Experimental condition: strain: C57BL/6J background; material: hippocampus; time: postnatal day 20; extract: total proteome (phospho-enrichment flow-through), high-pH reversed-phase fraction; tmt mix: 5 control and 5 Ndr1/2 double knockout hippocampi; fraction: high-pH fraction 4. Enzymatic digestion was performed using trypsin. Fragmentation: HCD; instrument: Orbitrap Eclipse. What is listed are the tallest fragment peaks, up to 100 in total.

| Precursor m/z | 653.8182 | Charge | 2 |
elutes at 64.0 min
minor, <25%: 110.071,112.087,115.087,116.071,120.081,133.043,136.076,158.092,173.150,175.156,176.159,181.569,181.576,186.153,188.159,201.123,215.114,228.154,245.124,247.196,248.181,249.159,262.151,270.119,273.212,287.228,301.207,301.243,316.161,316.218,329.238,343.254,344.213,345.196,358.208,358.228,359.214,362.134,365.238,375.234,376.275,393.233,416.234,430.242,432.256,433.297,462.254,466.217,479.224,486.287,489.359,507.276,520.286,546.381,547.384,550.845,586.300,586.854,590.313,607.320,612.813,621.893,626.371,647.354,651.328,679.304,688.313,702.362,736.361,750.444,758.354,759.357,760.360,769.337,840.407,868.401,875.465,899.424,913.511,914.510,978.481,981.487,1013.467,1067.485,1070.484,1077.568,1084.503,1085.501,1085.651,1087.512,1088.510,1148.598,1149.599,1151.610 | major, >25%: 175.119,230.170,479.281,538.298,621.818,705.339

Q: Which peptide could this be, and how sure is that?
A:
1. [TMT6plex]-NYM[Oxidation]DYLSR - 99%

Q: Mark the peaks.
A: 175.119 -> y1; 262.151 -> y2; 375.234 -> y3; 538.298 -> y4; 344.213 -> b1; 507.276 -> b2; 769.337 -> b4; 158.092 -> y1-NH3; 245.124 -> y2-NH3; 358.208 -> y3-NH3; 520.286 -> y4-H2O; 736.361 -> y6-CH4SO; 899.424 -> y7-CH4SO; 590.313 -> b3-CH4SO; 705.339 -> b4-CH4SO; 868.401 -> b5-CH4SO; 981.487 -> b6-CH4SO; 316.218 -> a1; 479.281 -> a2; 621.818 -> precursor-CH4SO++; 112.087 -> immonium R-NH3; 136.076 -> immonium Y; 230.170 -> intact tag
Probable second peptide in the scan: [TMT6plex]-VSSSGLDSLGR [z=2] - 432.256 -> y4; 647.354 -> b5; 875.465 -> b7; 978.481 -> y10